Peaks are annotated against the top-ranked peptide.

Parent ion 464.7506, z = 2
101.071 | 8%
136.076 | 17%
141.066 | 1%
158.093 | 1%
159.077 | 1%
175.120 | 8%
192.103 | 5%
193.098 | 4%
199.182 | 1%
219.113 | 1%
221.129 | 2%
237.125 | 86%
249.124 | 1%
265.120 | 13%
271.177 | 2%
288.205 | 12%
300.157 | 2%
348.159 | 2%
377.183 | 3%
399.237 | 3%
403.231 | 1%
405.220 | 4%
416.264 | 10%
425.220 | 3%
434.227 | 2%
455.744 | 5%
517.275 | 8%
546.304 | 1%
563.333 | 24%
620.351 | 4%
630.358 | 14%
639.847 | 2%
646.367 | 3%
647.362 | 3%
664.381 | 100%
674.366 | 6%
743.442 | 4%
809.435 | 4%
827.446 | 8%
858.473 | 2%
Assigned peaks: 175.120: y1 +R | 288.205: y2 +L | 416.264: y3 +Q | 563.333: y4 +F | 664.381: y5 +T | 827.446: y6 +Y | 265.120: b2 +TY | 158.093: y1-NH3 | 271.177: y2-NH3 | 399.237: y3-NH3 | 546.304: y4-NH3 | 646.367: y5-H2O | 809.435: y6-H2O | 405.220: y6-H2O^2+ | 348.159: b3-H2O | 237.125: a2 | 455.744: precursor-H2O^2+ | 221.129: internal-TF-CO | 249.124: internal-TF | 377.183: internal-TFQ | 101.071: Imm-Q | 136.076: Imm-Y
Likeliest peptide: TYTFQLR (prob. 0.99)
Mods: none | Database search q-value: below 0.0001
Probably co-isolated: ADILNDIR [z=2] - 300.157: b3 | 403.231: y3 | 517.275: y4 | 630.358: y5 | 743.442: y6 | 858.473: y7

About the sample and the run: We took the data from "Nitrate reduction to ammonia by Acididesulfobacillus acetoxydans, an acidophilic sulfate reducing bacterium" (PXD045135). Organism(s): Acididesulfobacillus acetoxydans. Recorded for this sample: strain: DSM 29876; material: cells; medium: anoxic basal medium with glycerol and yeast extract; time: mid-exponential phase; treatment: nitrate as electron acceptor (20 mM nitrate). Proteins were digested with trypsin. Instrument: Orbitrap Exploris 480; fragmentation: HCD.